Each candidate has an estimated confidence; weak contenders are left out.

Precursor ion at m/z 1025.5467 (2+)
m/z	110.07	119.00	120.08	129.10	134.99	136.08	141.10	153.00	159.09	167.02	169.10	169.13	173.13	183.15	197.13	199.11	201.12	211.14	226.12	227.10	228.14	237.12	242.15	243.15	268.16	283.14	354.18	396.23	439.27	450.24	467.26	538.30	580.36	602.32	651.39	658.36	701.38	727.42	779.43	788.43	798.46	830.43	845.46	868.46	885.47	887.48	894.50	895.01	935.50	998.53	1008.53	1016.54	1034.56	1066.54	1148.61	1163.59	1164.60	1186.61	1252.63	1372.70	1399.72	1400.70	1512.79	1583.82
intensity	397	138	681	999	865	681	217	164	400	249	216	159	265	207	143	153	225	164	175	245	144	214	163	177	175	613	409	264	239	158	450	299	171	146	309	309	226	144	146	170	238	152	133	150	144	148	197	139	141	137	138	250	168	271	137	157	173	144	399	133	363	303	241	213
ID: APGQLALFSVSDKTGLVEFA - 0.99
Molecular formula: C94H148N22O29
Calculated monoisotopic mass: 2049.0783 Da
Intensity explained: 41%
Backbone bonds with an ion: 11 of 19
Neutral mass: 2049.079 Da
Residues whose order the peaks leave open: A1-P2, S11-D12, K13-E18, F19-A20
Peak assignments: y2+ (237.12), y10+ (1066.54), y12+ (1252.63), y13+ (1399.72), y14+ (1512.79), y15+ (1583.82), b2+ (169.10), b3+ (226.12), b4+ (354.18), b5+ (467.26), b6+ (538.30), b7+ (651.39), b8+ (798.46), b9+ (885.47), b12+ (1186.61), b5-NH3+ (450.24), b9-NH3+ (868.46), a2+ (141.10), a5+ (439.27), parent-H2O++ (1016.54), internal PGQ (283.14), internal PGQL (396.23), imm. F (120.08)

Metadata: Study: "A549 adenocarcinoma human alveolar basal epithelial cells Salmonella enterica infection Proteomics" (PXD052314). The study covers Escherichia coli and Homo sapiens. Recorded for this sample: strain: A549; material: cells. No digest: the peptides were measured without adding a protease. The instrument in this experiment was Orbitrap Exploris 480; ions were fragmented by HCD.